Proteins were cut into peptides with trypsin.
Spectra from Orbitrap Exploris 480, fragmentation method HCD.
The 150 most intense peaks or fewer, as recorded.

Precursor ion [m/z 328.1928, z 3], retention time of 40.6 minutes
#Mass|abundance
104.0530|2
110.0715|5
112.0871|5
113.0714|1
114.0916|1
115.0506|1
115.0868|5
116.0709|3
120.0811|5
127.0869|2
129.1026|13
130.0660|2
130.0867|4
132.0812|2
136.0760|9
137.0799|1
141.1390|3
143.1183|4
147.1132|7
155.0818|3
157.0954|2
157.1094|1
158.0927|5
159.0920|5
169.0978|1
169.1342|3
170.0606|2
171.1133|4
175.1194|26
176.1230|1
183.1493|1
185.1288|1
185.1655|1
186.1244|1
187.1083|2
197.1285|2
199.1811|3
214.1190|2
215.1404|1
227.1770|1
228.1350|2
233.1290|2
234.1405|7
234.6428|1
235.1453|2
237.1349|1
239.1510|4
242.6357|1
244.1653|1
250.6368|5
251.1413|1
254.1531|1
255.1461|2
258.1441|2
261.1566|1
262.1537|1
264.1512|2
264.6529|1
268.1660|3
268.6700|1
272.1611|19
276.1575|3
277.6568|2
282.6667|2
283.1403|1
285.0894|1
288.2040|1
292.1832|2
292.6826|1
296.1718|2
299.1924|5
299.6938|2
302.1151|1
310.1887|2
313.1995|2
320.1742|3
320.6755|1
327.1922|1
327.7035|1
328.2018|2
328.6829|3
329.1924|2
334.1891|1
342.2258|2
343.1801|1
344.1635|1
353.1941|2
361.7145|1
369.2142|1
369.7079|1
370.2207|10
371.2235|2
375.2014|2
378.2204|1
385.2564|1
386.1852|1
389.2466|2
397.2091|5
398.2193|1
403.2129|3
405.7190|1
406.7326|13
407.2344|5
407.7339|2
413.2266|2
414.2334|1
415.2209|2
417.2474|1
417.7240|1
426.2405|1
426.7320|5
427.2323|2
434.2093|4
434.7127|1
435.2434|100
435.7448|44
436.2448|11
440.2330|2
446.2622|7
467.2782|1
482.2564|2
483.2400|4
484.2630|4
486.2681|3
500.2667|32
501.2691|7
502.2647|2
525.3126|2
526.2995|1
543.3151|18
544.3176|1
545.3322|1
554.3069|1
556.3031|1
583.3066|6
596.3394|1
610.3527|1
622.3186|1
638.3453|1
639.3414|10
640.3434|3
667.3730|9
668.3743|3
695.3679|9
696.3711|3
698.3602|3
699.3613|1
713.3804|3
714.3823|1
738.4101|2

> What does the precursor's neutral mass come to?
981.557 Da; that is (m/z − 1.00728) times 3.

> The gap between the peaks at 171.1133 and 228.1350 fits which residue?
The residue mass of glycine (G) is 57.0215, which matches the gap of 57.0217.

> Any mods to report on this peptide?
Modifications to report: none.

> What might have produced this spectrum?
LGGVRPPMR (high, 99%)

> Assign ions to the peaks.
[(104.05, "immonium M"), (112.09, "immonium R-NH3"), (115.05, "internal-GG"), (143.12, "a2+"), (157.11, "y1-H2O+"), (158.09, "y1-NH3+"), (171.11, "b2+"), (175.12, "y1+"), (176.12, "y1+ iso1"), (214.12, "internal-GGV"), (228.14, "b3+"), (250.64, "y4++"), (251.14, "y4++ iso1"), (313.20, "internal-GVR"), (320.17, "y5-NH3++"), (320.68, "y5-NH3++ iso1"), (369.71, "y6-NH3++"), (370.22, "internal-GGVR"), (371.22, "internal-GGVR iso1"), (378.22, "y6++"), (386.19, "y3-NH3+"), (398.22, "y7-NH3++"), (403.21, "y3+"), (406.73, "y7++"), (407.23, "y7++ iso1"), (407.73, "y7++ iso2"), (426.73, "y8-NH3++"), (427.23, "y8-NH3++ iso1"), (435.24, "y8++"), (435.74, "y8++ iso1"), (436.24, "y8++ iso2"), (482.26, "y4-H2O+"), (483.24, "y4-NH3+"), (500.27, "y4+"), (501.27, "y4+ iso1"), (639.34, "y5-NH3+"), (640.34, "y5-NH3+ iso1"), (738.41, "y6-NH3+")]

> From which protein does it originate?
N-acetylneuraminate lyase (A0A8R2R4A2), residues 298 to 306; number of other genes with the same peptide: 1.